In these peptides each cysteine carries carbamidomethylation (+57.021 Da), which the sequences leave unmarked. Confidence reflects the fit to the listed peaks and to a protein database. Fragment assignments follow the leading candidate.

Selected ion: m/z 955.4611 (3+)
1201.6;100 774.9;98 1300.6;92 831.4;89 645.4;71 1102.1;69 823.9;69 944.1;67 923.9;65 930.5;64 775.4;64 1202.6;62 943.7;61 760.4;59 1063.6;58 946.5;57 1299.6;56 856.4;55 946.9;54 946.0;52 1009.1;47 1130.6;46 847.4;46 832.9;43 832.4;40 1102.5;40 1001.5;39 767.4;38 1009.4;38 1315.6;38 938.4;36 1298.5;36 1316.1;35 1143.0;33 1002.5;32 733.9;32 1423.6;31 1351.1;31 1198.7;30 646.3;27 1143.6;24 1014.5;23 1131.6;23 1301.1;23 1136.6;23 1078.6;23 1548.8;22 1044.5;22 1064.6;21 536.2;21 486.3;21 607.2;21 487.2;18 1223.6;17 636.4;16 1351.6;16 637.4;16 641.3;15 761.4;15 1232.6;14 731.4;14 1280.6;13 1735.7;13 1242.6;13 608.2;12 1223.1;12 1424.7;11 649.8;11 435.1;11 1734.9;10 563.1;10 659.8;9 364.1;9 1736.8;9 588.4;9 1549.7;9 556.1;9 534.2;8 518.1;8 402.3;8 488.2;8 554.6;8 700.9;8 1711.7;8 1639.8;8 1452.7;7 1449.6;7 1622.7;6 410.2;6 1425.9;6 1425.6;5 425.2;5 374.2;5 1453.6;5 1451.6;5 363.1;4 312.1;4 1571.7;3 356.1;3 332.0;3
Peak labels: {"402.3": "y4", "588.4": "y6 +GE", "645.4": "y7 +G", "760.4": "y8 +D", "831.4": "y9 +A", "930.5": "y10 +V", "1001.5": "y11 +A", "1130.6": "y12 +E", "1201.6": "y13 +A", "1451.6": "y15 +HL", "1548.8": "y16 +P", "774.9": "y16^2", "856.4": "y17^2 +Y", "1014.5": "y20^2 +SEV", "1078.6": "y21^2 +E", "1143.0": "y22^2 +E", "1242.6": "y24^2 +AK", "832.9": "b14^2", "1734.9": "b15 +A", "363.1": "b3-H2O", "364.1": "b3-NH3", "1136.6": "b10-NH3", "1298.5": "b11-H2O", "1223.1": "b23-H2O^2", "1044.5": "b19-NH3^2 or b19-H2O^2", "646.3": "y7 isotope", "761.4": "y8 isotope", "832.4": "y9 isotope", "1002.5": "y11 isotope", "1131.6": "y12 isotope", "1202.6": "y13 isotope", "1549.7": "y16 isotope", "1735.7": "b15 isotope"}
Candidates, best first: {"QHDAKEESEVYPHLAEAVADGGELAAK": 0.99}
Modified residues: none; Molecular formula: C123H190N34O45; Explained intensity: 40%; Bonds covered: 16 of 26; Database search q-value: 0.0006; Measured neutral mass: 2863.361 Da

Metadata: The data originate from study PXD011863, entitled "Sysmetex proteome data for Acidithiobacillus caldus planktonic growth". Derived from Acidithiobacillus caldus. Sample details: material: planktonic cells. Peptides were generated by digestion with trypsin. The spectra were recorded on LTQ Orbitrap Elite. Fragment masses are of low resolution, good to about 0.5 m/z.